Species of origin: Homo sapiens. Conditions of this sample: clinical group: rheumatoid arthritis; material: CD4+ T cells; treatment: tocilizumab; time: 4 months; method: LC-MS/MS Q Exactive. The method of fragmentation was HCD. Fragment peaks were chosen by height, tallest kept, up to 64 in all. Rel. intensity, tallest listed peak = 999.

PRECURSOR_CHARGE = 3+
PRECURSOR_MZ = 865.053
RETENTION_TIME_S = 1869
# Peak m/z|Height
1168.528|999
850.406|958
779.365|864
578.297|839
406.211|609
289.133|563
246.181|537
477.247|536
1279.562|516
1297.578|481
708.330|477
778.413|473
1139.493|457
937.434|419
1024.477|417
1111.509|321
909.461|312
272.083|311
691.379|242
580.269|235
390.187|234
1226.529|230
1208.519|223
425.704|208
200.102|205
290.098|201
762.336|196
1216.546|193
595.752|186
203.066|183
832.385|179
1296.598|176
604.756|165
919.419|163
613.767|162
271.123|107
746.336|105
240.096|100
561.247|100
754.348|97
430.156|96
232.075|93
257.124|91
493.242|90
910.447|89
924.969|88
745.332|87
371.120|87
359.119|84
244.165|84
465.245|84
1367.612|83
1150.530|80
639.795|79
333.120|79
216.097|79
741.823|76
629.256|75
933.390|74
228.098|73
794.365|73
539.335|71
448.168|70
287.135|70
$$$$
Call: KGGSYSQAASSDSAQGSDMSLTAC[Carbamidomethyl]KV [99%]
PTMs: carbamidomethylation on C24
Molecular formula: C103H169N31O43S2
Theoretical neutral mass: 2592.1432 Da
Order not fixed by the main ion series: K1-Y5, S17-D18, K25-V26
Labelled peaks: 200.102 is internal-QA; 203.066 is internal-SD; 216.097 is internal-SQ; 232.075 is internal-AC[Carbamidomethyl]; 246.181 is y2; 257.124 is internal-AQG; 287.135 is internal-SQA; 289.133 is internal-C[Carbamidomethyl]K; 290.098 is internal-SSD; 333.120 is internal-TAC[Carbamidomethyl]; 390.187 is b8²⁺; 406.211 is y3; 425.704 is b9²⁺; 465.245 is a5; 477.247 is y4; 493.242 is b5; 561.247 is b12-H2O²⁺; 578.297 is y5; 580.269 is b6; 604.756 is b13-H2O²⁺; 613.767 is b13²⁺; 639.795 is y12-H2O²⁺; 691.379 is y6; 708.330 is b7; 741.823 is b16²⁺; 762.336 is b8-NH3; 778.413 is y7; 779.365 is b8; 832.385 is b9-H2O; 850.406 is b9; 909.461 is y8; 919.419 is b10-H2O; 937.434 is b10; 1024.477 is b11; 1111.509 is y10; 1139.493 is b12; 1150.530 is y11-H2O; 1168.528 is y11; 1208.519 is b13-H2O; 1226.529 is b13; 1279.562 is b14-H2O; 1296.598 is y12; 1297.578 is b14; 1367.612 is y13